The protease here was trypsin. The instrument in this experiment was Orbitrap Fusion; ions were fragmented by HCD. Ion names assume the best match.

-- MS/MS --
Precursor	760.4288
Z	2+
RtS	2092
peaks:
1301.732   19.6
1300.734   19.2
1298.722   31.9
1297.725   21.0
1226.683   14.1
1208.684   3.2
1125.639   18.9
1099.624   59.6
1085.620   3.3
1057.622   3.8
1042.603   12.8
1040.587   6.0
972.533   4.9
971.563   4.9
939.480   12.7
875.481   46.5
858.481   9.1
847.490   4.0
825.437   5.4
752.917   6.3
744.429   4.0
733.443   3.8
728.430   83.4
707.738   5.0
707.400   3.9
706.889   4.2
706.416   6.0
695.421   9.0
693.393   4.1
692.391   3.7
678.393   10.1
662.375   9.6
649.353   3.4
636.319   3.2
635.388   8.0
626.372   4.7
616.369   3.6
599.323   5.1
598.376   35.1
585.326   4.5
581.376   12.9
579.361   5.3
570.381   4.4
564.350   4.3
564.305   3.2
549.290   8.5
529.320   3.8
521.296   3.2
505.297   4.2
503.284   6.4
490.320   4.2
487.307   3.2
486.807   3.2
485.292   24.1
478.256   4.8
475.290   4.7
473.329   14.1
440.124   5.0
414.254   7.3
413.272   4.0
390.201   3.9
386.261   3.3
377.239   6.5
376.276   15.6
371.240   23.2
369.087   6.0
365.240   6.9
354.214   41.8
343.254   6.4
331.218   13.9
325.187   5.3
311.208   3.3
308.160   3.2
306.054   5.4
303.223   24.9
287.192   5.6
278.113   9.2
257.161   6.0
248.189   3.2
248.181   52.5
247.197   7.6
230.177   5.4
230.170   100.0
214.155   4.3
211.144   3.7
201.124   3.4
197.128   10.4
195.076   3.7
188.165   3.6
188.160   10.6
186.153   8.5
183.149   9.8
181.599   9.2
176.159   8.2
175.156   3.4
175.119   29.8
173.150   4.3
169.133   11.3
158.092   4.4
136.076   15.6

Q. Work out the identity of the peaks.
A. y1 (175.119), y3 (371.240), y5 (581.376), y6 (695.421), y7 (858.481), y8 (971.563), y9 (1042.603), b1 (331.218), b2 (478.256), b3 (549.290), b4 (662.375), b5 (825.437), b6 (939.480), y1-NH3 (158.092), y2-NH3 (257.161), y3-NH3 (354.214), y5-NH3 (564.350), y6-NH3 (678.393), y10-CH4SO (1125.639), b2-CH4SO (414.254), b3-CH4SO (485.292), b4-CH4SO (598.376), b6-CH4SO (875.481), b7-CH4SO (972.533), b8-CH4SO (1085.620), a1 (303.223), a3 (521.296), precursor-CH4SO(2+) (728.430), internal-NPI (325.187), Y immonium (136.076), cleaved tag (230.170)

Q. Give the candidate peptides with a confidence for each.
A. {"(+229.16)-TM(+15.99)ALYNPIPVR": "99%"}